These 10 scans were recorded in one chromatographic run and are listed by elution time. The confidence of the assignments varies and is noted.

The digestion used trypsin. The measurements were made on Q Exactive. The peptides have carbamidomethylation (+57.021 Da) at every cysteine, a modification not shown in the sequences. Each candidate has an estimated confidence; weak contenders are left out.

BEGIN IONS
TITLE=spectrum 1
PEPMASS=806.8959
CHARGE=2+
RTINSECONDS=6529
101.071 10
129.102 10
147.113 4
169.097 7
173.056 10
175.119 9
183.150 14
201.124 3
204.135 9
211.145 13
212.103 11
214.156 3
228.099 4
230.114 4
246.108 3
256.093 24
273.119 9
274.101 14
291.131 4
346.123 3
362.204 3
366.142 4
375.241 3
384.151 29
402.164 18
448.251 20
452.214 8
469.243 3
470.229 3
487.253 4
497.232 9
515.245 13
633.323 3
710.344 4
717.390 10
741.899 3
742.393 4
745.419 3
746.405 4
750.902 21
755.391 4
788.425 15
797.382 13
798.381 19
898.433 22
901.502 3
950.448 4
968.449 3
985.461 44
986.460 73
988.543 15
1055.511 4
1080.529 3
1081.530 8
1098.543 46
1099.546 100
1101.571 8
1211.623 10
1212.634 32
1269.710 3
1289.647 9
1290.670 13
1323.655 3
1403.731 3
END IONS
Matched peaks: nothing assigned
Possible peptides: unidentified

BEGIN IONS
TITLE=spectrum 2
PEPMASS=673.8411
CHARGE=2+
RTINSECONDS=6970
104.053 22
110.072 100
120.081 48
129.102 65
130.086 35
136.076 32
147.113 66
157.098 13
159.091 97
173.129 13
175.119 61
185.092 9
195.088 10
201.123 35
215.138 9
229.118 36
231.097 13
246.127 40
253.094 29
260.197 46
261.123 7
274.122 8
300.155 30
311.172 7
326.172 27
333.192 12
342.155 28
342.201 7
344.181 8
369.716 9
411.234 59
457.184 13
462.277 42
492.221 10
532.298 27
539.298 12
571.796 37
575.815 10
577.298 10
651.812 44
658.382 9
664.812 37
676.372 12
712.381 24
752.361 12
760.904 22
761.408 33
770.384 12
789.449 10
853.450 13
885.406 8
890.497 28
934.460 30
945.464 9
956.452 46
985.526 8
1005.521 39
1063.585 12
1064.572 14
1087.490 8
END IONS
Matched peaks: nothing assigned
Possible peptides: no confident match

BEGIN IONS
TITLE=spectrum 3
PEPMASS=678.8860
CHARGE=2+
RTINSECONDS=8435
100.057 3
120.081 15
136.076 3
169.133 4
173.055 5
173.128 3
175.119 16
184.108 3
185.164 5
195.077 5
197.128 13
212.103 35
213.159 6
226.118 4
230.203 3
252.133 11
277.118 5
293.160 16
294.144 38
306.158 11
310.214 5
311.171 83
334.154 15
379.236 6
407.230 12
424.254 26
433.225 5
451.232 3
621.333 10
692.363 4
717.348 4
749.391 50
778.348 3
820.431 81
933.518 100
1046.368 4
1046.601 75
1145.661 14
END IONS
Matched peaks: nothing assigned
Possible peptides: no confident match

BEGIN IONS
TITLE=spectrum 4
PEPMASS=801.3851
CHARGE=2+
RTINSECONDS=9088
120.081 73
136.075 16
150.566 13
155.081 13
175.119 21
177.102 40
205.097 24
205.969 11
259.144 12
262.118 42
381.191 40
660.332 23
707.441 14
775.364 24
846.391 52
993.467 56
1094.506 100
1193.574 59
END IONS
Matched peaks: 120.08 -> imm F, 175.12 -> y1+, 177.10 -> a2+, 205.10 -> b2+, 262.12 -> b3+, 660.33 -> y6+, 775.36 -> y7+, 846.39 -> y8+, 993.47 -> y9+, 1094.51 -> y10+, 1193.57 -> y11+
Possible peptides:
* GFGFVTFADEGVAD[Methyl]R: 55%
* GFGFVTFADE[Methyl]GVADR: 30%
* something unlisted: 15%
The doubt is over which residue is modified.

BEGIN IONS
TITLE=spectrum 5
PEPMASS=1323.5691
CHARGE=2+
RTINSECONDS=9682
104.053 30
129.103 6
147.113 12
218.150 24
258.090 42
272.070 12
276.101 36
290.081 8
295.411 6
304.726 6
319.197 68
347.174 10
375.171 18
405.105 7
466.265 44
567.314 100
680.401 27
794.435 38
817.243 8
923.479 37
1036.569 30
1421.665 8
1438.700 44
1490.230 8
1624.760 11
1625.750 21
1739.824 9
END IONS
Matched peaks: nothing assigned
Possible peptides: unidentified

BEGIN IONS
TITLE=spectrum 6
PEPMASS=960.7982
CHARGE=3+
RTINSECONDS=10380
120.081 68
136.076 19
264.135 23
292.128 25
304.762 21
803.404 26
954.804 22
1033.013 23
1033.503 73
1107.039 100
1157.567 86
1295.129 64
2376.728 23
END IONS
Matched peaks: 120.08 -> imm F, 1033.01 -> y17++, 1157.57 -> b10+
Possible peptides:
* EDDSVAVVWRNEGFDDSPVNRMTIK at M+1: 35%
* something unlisted: 65%

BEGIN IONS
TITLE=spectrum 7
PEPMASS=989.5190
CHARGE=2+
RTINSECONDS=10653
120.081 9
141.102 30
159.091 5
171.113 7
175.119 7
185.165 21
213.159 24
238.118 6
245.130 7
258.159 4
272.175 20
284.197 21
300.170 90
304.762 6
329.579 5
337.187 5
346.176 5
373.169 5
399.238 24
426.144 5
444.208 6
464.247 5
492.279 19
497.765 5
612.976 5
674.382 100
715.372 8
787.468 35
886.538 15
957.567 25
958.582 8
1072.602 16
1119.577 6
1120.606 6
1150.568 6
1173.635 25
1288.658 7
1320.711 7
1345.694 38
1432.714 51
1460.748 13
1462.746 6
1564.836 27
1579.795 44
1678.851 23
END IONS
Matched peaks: nothing assigned
Possible peptides: none found

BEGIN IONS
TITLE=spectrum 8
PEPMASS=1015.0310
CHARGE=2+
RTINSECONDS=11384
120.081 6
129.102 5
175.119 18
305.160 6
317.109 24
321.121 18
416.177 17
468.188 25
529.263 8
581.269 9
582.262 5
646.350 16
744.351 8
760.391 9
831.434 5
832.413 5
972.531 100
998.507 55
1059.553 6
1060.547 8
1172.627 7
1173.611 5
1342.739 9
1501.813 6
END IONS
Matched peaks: 175.12 -> y1+, 317.11 -> b3+, 416.18 -> b4+, 529.26 -> b5+, 646.35 -> y6+, 744.35 -> b8+, 760.39 -> y7+, 831.43 -> y8+, 1059.55 -> y10+, 1060.55 -> y10+ isotope, 1172.63 -> y11+, 1342.74 -> y13+
Possible peptides:
* [Carbamyl]-SADVLSAGLLEVANPSLSSR: 85%
* something unlisted: 15%
Elemental formula: C85H145N25O32; Cleavages seen: 11 of 19; Order not shown by the fragments: S1-D3, S6-A7, E11-V12, P15-S19

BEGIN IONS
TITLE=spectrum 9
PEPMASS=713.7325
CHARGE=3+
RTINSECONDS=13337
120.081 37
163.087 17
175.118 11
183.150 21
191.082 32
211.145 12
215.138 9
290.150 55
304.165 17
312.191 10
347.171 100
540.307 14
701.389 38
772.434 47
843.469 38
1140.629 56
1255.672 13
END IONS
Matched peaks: 120.08 -> imm F, 163.09 -> a1+, 175.12 -> y1+, 183.15 -> int. LP-CO, 191.08 -> b1+, 211.15 -> int. LP, 215.14 -> int. LT, 290.15 -> b2+, 312.19 -> int. PLT, 347.17 -> b3+, 540.31 -> y5-NH3+, 701.39 -> y7+, 772.43 -> y8+, 843.47 -> y9+, 1140.63 -> y12+, 1255.67 -> y13+
Possible peptides:
* [Carbamyl]-FVGLPLTIDPSLAAGSAPTLR: 40%
* something unlisted: 60%

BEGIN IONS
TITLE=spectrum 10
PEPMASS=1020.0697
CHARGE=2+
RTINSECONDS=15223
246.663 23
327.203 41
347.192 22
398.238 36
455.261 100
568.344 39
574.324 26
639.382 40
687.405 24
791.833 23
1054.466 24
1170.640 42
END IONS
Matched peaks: 327.20 -> b3+, 347.19 -> y3+, 398.24 -> b4+, 455.26 -> b5+, 568.34 -> b6+, 574.32 -> y5+, 639.38 -> b7+, 687.41 -> y6+, 1170.64 -> y11+
Possible peptides:
* [Carbamyl]-IGLAGLAVMGQNLALNIAEK: 40%
* something unlisted: 60%